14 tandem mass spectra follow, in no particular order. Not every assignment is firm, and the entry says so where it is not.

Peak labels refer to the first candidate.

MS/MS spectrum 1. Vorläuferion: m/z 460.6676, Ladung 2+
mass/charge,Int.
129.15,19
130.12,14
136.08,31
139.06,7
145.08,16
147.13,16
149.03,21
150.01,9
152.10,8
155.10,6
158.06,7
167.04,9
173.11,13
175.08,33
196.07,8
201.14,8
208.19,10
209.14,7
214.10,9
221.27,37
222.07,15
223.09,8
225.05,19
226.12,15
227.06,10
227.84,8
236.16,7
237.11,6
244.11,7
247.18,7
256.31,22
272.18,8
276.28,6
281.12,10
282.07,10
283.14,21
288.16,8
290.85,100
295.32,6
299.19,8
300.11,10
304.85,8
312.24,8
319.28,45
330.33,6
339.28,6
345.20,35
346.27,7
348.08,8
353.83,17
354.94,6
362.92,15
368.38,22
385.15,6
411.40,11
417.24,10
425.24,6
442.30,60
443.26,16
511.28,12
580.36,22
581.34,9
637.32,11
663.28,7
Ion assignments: 175.08 = y1+ +R, 288.16 = y2+ +L, 345.20 = y3+ +G, 442.30 = y4+ +P, 417.24 = y7++ +GS(ph)S(ph), 145.08 = b2+ +SG, 312.24 = b3+ +S(ph), 158.06 = y1-NH3+, 425.24 = y4-NH3+, 511.28 = y5-H3PO4+, 214.10 = b3-H3PO4+, 443.26 = y4+ isotope
Best match: SGS(ph)S(ph)PGLR
Conf.: moderate, 80%
Alternative assignments: S(ph)GSS(ph)PGLR [very weak, 20%]
Positional isomers that this scan does not fully resolve.

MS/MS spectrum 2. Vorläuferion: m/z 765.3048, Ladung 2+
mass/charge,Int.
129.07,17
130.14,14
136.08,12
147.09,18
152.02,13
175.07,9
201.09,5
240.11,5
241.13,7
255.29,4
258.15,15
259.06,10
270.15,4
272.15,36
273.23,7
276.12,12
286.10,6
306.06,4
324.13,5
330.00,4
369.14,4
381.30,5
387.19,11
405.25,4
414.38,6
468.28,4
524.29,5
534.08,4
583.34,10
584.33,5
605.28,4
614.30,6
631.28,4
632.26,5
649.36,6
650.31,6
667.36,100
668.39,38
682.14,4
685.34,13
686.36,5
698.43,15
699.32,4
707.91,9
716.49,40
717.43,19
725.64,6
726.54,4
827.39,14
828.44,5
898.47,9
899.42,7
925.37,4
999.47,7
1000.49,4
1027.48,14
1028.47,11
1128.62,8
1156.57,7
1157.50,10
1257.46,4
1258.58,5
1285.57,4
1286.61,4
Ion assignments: no ion series assigned
Best match: unidentified

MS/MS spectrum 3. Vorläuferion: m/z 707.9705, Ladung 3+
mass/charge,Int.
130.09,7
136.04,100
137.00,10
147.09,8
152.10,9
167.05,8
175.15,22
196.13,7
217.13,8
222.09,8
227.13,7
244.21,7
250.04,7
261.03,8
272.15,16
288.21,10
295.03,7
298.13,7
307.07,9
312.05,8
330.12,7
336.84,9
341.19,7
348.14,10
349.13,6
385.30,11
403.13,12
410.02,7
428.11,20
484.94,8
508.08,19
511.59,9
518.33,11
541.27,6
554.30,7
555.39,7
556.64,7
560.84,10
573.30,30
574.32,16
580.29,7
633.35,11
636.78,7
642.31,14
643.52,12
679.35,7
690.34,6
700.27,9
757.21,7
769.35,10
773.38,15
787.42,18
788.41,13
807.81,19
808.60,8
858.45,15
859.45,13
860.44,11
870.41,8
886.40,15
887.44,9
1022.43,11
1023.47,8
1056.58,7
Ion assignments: 175.15 = y1+ +R, 288.21 = y2+ +L, 573.30 = y5+ +PGM, 403.13 = b3+ +MDR, 700.27 = b6+ +PSI, 787.42 = b7+ +S, 886.40 = b8+ +V, 642.31 = y6-H3PO4+, 773.38 = y7-H3PO4+, 870.41 = y8-H3PO4+, 769.35 = b7-H2O+, 1056.58 = b10-H3PO4+, 858.45 = a8+, 887.44 = b8+ isotope
Best match: MDRPSISVTS(ph)PMS(ph)PGMLR
Conf.: moderate, 80%
Alternative assignments: MDRPSISVT(ph)SPMS(ph)PGMLR [very weak, 20%]
Positional isomers that this scan does not fully resolve.

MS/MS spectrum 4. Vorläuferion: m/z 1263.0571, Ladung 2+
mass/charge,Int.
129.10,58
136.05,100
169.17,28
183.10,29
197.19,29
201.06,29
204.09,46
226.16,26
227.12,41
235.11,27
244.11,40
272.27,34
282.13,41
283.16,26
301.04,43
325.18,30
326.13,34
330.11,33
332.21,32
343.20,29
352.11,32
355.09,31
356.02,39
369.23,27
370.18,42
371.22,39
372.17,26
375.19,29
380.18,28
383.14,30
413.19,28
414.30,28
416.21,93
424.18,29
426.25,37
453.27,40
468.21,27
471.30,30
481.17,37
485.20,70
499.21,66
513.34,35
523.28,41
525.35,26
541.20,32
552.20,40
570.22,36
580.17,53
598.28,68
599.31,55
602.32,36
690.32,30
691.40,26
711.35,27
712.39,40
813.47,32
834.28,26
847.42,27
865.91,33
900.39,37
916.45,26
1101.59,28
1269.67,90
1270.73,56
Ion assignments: no ion series assigned
Best match: unassigned

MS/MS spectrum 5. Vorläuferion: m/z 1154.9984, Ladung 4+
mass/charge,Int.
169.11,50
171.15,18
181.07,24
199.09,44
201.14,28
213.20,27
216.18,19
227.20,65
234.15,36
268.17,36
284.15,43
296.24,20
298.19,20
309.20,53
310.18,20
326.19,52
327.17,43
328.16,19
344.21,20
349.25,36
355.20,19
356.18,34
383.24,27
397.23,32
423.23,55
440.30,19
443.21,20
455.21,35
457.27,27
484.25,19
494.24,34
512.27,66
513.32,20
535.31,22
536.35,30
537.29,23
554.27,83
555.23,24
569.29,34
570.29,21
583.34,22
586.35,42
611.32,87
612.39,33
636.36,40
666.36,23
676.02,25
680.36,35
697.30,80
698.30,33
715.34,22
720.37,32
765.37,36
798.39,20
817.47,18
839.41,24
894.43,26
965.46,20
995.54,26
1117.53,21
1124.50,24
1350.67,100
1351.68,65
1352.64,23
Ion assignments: no ion series assigned
Best match: none found

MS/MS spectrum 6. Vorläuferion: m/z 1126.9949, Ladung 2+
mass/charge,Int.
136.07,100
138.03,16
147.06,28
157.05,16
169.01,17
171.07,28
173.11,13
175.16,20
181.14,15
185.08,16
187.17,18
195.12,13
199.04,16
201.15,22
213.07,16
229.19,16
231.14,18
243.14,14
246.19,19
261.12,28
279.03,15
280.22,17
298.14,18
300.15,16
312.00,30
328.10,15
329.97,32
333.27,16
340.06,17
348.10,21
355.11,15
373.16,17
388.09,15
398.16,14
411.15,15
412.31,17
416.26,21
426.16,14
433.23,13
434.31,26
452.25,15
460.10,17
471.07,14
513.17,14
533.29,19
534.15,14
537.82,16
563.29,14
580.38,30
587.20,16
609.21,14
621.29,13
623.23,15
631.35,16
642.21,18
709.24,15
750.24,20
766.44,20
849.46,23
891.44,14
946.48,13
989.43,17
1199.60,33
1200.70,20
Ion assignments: 147.06 = y1+ +K, 246.19 = y2+ +V, 333.27 = y3+ +S, 434.31 = y4+ +T, 533.29 = y5+ +V, 171.07 = b2+ +VA, 300.15 = b3+ +E, 229.19 = y2-NH3+, 416.26 = y4-H2O+, 989.43 = y9-H3PO4+, 1199.60 = y11-H3PO4+, 1200.70 = y11-H3PO4+ isotope
Best match: VAEFNNVT(ph)PLS(ph)EEEVTSVK picked at isotope +1
Conf.: strong, 95%
Mods: phosphorylation on T8 and phosphorylation on S11 | Calculated monoisotopic mass: 2250.9698 Da

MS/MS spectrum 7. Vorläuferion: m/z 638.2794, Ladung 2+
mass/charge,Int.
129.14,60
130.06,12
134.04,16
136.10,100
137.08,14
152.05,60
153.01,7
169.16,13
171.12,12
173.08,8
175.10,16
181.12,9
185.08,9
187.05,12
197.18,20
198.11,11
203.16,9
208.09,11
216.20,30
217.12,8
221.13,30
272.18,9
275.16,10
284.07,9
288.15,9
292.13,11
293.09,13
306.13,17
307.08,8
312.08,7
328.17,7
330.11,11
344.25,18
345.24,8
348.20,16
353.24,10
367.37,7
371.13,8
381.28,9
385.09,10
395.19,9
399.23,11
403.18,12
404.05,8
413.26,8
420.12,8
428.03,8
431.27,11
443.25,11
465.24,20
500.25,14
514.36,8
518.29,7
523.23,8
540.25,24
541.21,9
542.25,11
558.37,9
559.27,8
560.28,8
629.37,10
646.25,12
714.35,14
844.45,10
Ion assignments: 134.04 = y1+ +D, 221.13 = y2+ +S, 216.20 = b2+ +SK, 646.25 = b6+, 403.18 = y4-H3PO4+, 395.19 = b4-NH3+, 542.25 = b5-NH3+, 844.45 = b8-H3PO4+
Best match: SKPVFSES(ph)LSD
Conf.: strong, 85%
Alternative assignments: SKPVFS(ph)ESLSD [very weak, 10%]
Positional isomers that this scan does not fully resolve.
Mods: phosphorylation on S8 | Calculated monoisotopic mass: 1274.5432 Da | Precursor error: +0.8 ppm

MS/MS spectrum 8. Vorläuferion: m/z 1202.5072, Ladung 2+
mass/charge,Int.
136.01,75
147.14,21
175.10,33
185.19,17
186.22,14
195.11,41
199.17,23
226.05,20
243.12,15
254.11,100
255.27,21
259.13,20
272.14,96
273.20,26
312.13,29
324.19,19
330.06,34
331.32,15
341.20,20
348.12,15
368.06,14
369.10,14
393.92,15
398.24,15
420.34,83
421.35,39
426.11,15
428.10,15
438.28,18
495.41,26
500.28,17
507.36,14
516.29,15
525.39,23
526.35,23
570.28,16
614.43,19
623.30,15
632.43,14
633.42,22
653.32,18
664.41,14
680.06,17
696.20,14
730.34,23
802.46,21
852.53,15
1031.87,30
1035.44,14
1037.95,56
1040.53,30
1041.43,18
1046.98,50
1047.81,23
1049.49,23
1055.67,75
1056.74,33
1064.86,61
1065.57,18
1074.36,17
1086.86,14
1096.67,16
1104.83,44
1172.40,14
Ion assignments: no ion series assigned
Best match: unknown

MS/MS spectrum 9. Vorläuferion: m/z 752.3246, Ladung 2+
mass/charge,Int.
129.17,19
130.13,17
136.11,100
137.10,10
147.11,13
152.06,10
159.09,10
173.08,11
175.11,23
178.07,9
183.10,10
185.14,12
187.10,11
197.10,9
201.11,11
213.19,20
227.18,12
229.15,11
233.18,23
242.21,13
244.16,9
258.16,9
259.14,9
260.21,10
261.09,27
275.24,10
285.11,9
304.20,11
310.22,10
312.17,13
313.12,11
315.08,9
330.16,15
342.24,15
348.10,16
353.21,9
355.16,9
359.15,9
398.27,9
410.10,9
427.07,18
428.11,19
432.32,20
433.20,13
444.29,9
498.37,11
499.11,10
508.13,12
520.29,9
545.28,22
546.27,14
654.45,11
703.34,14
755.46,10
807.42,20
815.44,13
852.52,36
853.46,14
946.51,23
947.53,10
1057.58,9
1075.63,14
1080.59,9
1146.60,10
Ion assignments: no ion series assigned
Best match: no confident match

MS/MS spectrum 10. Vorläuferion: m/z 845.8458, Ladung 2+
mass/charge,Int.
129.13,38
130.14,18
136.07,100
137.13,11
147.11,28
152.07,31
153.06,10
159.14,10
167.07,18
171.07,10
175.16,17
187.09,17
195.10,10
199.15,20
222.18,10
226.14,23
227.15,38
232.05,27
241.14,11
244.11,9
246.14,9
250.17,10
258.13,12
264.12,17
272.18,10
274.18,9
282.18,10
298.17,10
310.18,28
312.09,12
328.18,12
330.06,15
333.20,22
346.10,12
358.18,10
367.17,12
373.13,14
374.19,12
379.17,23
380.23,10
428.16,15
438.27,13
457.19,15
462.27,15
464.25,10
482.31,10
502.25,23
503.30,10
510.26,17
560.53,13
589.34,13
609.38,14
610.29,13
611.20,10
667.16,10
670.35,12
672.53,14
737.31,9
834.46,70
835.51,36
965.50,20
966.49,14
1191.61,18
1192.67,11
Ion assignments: 147.11 = y1+ +K, 246.14 = y2+ +V, 333.20 = y3+ +S, 462.27 = y4+ +E, 609.38 = y5+ +F, 737.31 = y6+ +Q, 834.46 = y7+ +P, 965.50 = y8+ +M, 1191.61 = y10+ +PE, 129.13 = b2+ +GA, 232.05 = b3+ +C, 835.51 = y7+ isotope, 966.49 = y8+ isotope, 1192.67 = y10+ isotope
Best match: GACST(ph)PEMPQFESVK
Conf.: moderate, 75%
Alternative assignments: GACS(ph)TPEMPQFESVK [very weak, 25%]
Positional isomers that this scan does not fully resolve.

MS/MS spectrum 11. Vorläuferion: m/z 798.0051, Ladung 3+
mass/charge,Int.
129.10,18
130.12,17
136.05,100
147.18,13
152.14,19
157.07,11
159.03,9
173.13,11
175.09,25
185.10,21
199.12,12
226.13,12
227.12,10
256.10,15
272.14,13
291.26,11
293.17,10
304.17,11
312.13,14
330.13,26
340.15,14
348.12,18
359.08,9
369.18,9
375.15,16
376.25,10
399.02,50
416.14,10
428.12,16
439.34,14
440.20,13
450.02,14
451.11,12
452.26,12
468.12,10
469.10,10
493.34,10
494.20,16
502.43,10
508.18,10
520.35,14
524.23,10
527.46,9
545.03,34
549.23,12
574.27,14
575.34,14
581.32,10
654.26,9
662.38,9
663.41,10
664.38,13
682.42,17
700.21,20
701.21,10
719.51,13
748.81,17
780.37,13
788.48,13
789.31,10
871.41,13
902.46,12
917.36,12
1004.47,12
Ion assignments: no ion series assigned
Best match: no peptide assigned

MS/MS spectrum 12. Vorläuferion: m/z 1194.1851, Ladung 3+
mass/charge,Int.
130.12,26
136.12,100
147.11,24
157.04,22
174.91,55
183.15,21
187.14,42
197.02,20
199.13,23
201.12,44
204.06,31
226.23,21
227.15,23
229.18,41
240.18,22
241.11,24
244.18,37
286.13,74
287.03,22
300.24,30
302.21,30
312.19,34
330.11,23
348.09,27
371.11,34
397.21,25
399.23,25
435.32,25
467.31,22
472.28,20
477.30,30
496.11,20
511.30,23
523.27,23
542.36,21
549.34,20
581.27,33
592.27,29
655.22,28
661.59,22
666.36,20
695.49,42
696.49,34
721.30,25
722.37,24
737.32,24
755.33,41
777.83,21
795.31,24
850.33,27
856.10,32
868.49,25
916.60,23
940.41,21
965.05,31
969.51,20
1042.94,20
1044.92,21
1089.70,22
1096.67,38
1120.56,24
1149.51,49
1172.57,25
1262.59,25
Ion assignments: no ion series assigned
Best match: unidentified

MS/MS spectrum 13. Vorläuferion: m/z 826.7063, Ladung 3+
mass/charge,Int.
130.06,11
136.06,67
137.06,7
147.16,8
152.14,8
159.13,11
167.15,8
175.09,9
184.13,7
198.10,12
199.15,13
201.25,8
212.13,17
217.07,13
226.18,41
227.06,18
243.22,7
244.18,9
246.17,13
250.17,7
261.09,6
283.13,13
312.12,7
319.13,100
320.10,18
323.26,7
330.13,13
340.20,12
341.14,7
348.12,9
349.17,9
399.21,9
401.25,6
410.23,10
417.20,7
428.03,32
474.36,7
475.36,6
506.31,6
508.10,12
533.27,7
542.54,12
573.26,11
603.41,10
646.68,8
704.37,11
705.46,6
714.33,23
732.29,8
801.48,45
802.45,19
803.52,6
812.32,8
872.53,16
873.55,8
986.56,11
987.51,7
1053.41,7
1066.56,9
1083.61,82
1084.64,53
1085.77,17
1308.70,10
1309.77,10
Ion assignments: no ion series assigned
Best match: not identified

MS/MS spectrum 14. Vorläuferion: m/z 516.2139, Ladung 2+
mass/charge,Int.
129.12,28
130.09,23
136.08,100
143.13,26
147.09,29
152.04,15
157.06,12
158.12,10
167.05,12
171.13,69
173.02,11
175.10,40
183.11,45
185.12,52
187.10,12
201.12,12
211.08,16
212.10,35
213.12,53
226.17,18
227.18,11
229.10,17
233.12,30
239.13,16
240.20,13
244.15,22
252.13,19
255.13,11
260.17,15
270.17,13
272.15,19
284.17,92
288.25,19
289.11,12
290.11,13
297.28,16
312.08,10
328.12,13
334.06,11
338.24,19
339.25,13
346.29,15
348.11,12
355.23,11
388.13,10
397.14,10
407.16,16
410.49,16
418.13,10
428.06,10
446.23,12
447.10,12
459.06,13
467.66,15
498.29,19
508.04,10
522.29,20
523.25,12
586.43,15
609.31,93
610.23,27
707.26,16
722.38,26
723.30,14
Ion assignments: 175.10 = y1+ +R, 338.24 = y2+ +Y, 707.26 = y5+ +SDS(ph), 212.10 = b3+ +GGP, 157.06 = y1-H2O+, 407.16 = y3-H3PO4+, 522.29 = y4-H3PO4+, 609.31 = y5-H3PO4+, 722.38 = y6-H3PO4+, 136.08 = Y immonium, 610.23 = y5-H3PO4+ isotope, 723.30 = y6-H3PO4+ isotope
Best match: GGPLSDS(ph)YR
Conf.: moderate, 65%
Alternative assignments: GGPLS(ph)DSYR [very weak, 35%]
Positional isomers that this scan does not fully resolve.

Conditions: This one is from Mus musculus. Run on Orbitrap Fusion Lumos. MS2 resolution: low (0.5 m/z tolerance).